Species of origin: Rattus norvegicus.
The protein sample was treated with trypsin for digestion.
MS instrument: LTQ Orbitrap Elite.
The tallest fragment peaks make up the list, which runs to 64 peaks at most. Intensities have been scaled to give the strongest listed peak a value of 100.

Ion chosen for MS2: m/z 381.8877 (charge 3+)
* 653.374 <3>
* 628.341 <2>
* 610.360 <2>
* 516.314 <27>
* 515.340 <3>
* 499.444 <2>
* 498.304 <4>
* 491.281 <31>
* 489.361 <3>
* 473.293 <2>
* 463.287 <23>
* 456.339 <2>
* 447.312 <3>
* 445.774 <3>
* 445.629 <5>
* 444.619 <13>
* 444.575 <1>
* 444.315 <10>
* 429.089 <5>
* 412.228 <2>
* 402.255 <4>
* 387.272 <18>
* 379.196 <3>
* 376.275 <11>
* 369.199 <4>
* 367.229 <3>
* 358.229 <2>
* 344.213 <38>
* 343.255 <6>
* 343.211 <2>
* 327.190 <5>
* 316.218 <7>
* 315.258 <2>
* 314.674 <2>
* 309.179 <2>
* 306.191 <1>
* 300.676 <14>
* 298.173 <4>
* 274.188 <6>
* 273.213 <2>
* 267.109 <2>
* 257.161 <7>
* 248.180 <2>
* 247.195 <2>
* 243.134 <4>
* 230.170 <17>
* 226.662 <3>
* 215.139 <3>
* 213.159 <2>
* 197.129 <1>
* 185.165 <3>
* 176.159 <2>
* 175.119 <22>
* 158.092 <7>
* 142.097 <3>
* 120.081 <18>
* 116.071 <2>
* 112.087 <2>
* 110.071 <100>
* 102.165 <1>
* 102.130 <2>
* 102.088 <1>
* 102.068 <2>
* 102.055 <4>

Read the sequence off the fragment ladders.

With a charge of 3+, the precursor at m/z 381.8877 amounts to 1142.641 Da as a neutral molecule.

y series, C-terminal residue first, counted from water plus a proton (19.018):
y1 175.119: +156.101 = R
y2 274.188: +99.069 = V
y3 387.272: +113.084 = L/I
y4 516.314: +129.042 = E
y5 653.374: +137.060 = H
From the end of the y ladder to the whole peptide (MH+): 490.27 = a gap, perhaps F + N, after taking off the terminal +229.16

The b series goes from the N-terminus, and its starting value is a proton (1.007):
b1 344.213: +343.206 = N with the terminal +229.16
b2 491.281: +147.068 = F
b3 628.341: +137.060 = H

The match is the peptide [TMT6plex]-NFHELVR. Its calculated mass is 1142.640 Da. Caveat: nothing in these steps tells L from I.

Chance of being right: 0.99
Matched peaks: 102.06 [immonium E], 110.07 [immonium H], 112.09 [immonium R-NH3], 120.08 [immonium F], 158.09 [y1-NH3], 175.12 [y1], 185.17 [internal LV-CO], 213.16 [internal LV], 215.14 [internal EL-CO], 230.17 [tag ion], 243.13 [internal EL], 257.16 [y2-NH3], 267.11 [internal HE], 274.19 [y2], 314.67 [b3^2], 316.22 [a1], 327.19 [y5^2], 344.21 [b1], 379.20 [b4^2], 387.27 [y3], 463.29 [a2], 491.28 [b2], 498.30 [y4-H2O], 516.31 [y4], 628.34 [b3], 653.37 [y5]